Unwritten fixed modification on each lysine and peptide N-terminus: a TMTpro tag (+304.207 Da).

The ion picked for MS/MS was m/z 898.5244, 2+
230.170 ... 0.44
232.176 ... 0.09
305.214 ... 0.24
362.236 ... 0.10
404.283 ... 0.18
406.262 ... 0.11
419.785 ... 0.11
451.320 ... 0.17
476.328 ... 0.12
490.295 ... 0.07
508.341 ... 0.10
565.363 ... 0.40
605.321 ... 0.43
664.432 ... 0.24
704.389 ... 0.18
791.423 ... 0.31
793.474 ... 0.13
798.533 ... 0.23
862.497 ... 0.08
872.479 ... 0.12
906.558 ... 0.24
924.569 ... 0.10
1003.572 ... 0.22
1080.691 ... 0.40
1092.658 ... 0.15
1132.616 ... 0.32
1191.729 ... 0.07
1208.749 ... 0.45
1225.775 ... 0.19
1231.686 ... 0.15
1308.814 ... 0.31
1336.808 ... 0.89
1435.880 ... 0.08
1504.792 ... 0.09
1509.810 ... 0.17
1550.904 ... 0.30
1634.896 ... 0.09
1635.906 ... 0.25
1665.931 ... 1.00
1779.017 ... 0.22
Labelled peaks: 605.321: b3, 565.363: y3, 1132.616: b8, 791.423: b5, 305.214: cleaved tag, 906.558: y6, 664.432: y4, 1003.572: b7, 704.389: b4, 451.320: y1, 1092.658: y8, 1231.686: b9, 793.474: y5, 872.479: b6-18, 362.236: b1, 508.341: y2, 1191.729: y9, 490.295: b2
Rank 1: GQDVSVLEVGGK
Confidence: very high, 99%
Mods: only the fixed ones; Elemental formula: C66[13C]14H136N16[15N]4O25; Monoisotopic mass: 1795.0337 Da; Mass error: +0.3 ppm; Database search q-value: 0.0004; Source protein: Myomesin 2 (Myom2, Q14BI5); Species: Mus musculus; Order not shown by the fragments: none

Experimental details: Species sampled: Mus musculus. Sample details: strain: C57BL/6J; genotype: wild type; mixed in run: ages 6, 15, 24 and 30 months. Digestion of the proteins employed trypsin. The experiment used Orbitrap Fusion Lumos as its mass spectrometer.